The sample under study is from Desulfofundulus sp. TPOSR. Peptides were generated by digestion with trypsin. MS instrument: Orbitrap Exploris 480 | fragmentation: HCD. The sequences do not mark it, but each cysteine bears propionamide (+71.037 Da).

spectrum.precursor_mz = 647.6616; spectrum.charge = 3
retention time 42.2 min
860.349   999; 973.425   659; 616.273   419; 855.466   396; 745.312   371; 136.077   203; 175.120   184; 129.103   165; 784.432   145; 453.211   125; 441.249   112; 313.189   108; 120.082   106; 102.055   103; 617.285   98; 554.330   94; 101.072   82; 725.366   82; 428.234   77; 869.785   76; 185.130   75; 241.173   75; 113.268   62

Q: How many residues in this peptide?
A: A total of 16 residues.

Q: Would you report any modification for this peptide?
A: No modifications to list.

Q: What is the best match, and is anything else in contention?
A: IAQQITEAILDEYYDR (0.99)

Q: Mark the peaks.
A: y6 at 860.349 | y7 at 973.425 | y4 at 616.273 | b8 at 855.466 | y5 at 745.312 | immonium Y at 136.077 | y1 at 175.120 | b7 at 784.432 | y3 at 453.211 | b4 at 441.249 | b3 at 313.189 | immonium E at 102.055 | b5 at 554.330 | immonium Q at 101.072 | b2 at 185.130

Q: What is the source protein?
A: Uncharacterized protein (SAMN02745219_01418, A0A1M6FAE5, Desulfofundulus thermosubterraneus), residues 270 to 285.

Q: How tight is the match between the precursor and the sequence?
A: The calculated value is m/z 647.6582, and the resulting error is +5.3 ppm.